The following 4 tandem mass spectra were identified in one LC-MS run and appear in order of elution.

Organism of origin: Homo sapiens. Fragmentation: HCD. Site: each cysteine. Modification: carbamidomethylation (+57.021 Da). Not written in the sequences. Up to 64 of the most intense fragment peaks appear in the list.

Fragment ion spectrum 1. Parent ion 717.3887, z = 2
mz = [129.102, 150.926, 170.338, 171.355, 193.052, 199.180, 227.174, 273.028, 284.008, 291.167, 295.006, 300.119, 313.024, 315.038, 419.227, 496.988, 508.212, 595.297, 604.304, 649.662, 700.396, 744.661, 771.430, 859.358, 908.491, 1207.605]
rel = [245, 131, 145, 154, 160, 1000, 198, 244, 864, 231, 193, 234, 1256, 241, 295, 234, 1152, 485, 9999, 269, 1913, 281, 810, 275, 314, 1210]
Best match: LIPSDHAPLAQGSK
Assignment confidence: strong
Ions assigned:
m/z 291.167: y3
m/z 419.227: y4
m/z 700.396: y7
m/z 771.430: y8
m/z 908.491: y9
m/z 1207.605: y12
m/z 604.304: y12^2+
m/z 227.174: b2
m/z 129.102: y1-H2O
m/z 595.297: y12-H2O^2+
m/z 199.180: a2
m/z 300.119: PSD internal
m/z 508.212: PSDHA internal

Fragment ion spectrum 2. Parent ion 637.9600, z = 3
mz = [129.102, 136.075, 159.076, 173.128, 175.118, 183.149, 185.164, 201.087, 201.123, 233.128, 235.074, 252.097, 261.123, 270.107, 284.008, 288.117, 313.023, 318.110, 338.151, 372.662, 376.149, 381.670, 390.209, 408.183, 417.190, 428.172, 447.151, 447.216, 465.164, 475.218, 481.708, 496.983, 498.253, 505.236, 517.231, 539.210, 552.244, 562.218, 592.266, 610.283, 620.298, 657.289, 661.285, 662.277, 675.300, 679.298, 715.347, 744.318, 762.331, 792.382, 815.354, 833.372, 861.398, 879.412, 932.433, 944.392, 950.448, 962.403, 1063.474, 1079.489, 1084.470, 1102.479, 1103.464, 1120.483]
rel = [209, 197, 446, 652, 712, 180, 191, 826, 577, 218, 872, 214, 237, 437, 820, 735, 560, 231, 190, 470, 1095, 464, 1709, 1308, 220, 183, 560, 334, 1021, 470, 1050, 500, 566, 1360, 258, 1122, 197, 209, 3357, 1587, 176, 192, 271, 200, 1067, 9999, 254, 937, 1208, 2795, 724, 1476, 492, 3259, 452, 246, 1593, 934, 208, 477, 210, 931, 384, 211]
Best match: M[Oxidation]STEPLSAEASLSSDSQR
Assignment confidence: strong
Ions assigned:
m/z 175.118: y1
m/z 390.209: y3
m/z 505.236: y4
m/z 592.266: y5
m/z 679.298: y6
m/z 792.382: y7
m/z 879.412: y8
m/z 950.448: y9
m/z 1079.489: y10
m/z 235.074: b2
m/z 465.164: b4
m/z 562.218: b5
m/z 675.300: b6
m/z 762.331: b7
m/z 833.372: b8
m/z 962.403: b9
m/z 1120.483: b11
m/z 661.285: y6-H2O
m/z 662.277: y6-NH3
m/z 861.398: y8-H2O
m/z 932.433: y9-H2O
m/z 610.283: y12-H2O^2+
m/z 715.347: y14-H2O^2+
m/z 318.110: b3-H2O
m/z 447.151: b4-H2O
m/z 657.289: b6-H2O
m/z 744.318: b7-H2O
m/z 815.354: b8-H2O
m/z 944.392: b9-H2O
m/z 1102.479: b11-H2O
m/z 159.076: SA internal
m/z 173.128: LS-CO internal
m/z 201.087: AE internal
m/z 201.123: LS internal
m/z 270.107: SAE-H2O internal
m/z 288.117: SAE internal
m/z 498.253: PLSAE internal

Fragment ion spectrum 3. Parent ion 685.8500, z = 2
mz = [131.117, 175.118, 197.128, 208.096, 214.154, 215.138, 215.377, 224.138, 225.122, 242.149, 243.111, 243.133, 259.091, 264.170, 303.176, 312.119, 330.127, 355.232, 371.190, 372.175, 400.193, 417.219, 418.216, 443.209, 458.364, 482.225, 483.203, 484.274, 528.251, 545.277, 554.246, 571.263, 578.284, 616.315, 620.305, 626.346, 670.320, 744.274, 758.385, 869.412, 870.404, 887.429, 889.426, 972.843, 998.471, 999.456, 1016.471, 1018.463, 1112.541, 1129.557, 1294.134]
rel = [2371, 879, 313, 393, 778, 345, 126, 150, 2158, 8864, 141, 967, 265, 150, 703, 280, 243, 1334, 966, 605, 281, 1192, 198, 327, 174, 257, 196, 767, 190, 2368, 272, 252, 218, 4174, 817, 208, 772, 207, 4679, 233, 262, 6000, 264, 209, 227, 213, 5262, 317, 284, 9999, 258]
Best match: LQLEEAAAQNQR
Assignment confidence: very strong
Ions assigned:
m/z 175.118: y1
m/z 303.176: y2
m/z 417.219: y3
m/z 545.277: y4
m/z 616.315: y5
m/z 758.385: y7
m/z 887.429: y8
m/z 1016.471: y9
m/z 1129.557: y10
m/z 242.149: b2
m/z 355.232: b3
m/z 484.274: b4
m/z 400.193: y3-NH3
m/z 528.251: y4-NH3
m/z 670.320: y6-NH3
m/z 869.412: y8-H2O
m/z 870.404: y8-NH3
m/z 620.305: y11-H2O^2+
m/z 224.138: b2-H2O
m/z 225.122: b2-NH3
m/z 214.154: a2
m/z 215.138: LE-CO internal
m/z 243.133: LE internal
m/z 259.091: EE internal
m/z 312.119: EEA-H2O internal
m/z 330.127: EEA internal
m/z 371.190: QLE internal
m/z 372.175: LEE internal
m/z 443.209: LEEA internal

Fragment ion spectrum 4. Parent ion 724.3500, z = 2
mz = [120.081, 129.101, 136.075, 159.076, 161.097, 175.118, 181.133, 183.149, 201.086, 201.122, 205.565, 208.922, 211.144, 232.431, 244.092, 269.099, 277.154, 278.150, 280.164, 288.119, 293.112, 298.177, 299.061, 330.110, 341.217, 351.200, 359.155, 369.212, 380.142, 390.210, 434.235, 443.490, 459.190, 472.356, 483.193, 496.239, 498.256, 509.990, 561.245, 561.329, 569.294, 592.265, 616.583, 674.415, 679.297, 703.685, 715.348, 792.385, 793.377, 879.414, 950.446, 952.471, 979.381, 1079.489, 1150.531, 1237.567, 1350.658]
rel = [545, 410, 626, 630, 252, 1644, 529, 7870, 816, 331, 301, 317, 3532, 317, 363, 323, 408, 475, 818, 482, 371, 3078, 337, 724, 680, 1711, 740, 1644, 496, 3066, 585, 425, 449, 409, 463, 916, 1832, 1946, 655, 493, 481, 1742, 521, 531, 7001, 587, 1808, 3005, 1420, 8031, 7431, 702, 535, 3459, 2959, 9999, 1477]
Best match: PLSAEASLSSDSQR
Assignment confidence: very strong
Ions assigned:
m/z 175.118: y1
m/z 390.210: y3
m/z 592.265: y5
m/z 679.297: y6
m/z 792.385: y7
m/z 879.414: y8
m/z 950.446: y9
m/z 1079.489: y10
m/z 1150.531: y11
m/z 1237.567: y12
m/z 1350.658: y13
m/z 211.144: b2
m/z 298.177: b3
m/z 369.212: b4
m/z 498.256: b5
m/z 569.294: b6
m/z 280.164: b3-H2O
m/z 351.200: b4-H2O
m/z 183.149: a2
m/z 341.217: a4
m/z 715.348: prec-H2O^2+
m/z 159.076: SA internal
m/z 201.086: AE internal
m/z 201.122: LS internal
m/z 288.119: SAE internal
m/z 359.155: SAEA internal